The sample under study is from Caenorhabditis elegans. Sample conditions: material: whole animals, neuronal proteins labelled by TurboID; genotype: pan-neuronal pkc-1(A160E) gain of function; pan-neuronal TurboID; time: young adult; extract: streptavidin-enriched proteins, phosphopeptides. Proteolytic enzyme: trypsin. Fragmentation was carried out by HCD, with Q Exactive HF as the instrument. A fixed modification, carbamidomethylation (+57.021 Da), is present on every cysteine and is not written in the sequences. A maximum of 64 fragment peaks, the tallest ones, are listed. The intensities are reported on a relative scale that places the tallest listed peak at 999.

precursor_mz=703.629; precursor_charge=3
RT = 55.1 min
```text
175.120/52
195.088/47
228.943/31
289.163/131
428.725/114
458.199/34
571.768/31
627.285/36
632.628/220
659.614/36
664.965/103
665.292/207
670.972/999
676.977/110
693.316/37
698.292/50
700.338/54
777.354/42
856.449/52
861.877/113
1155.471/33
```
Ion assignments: 175.120 y1 +R; 289.163 y2 +N; 700.338 y6; 856.449 y7 +R; 428.725 y7(2+); 571.768 y10(2+) +NGD; 693.316 y12(2+) +NE; 665.292 y17(3+); 458.199 b4; 627.285 y11-H2O(2+); 777.354 y14-H3PO4(2+); 1155.471 b11-H3PO4; 861.877 b16-H3PO4(2+); 670.972 parent-H3PO4(3+)
Best hit: DGERVS[+79.9663]NENGDRPQGENR
Estimated probability: 90%
Modified residues: phosphorylation on S6; Elemental formula: C77H126N31O37P; Backbone bonds with an ion: 8 of 17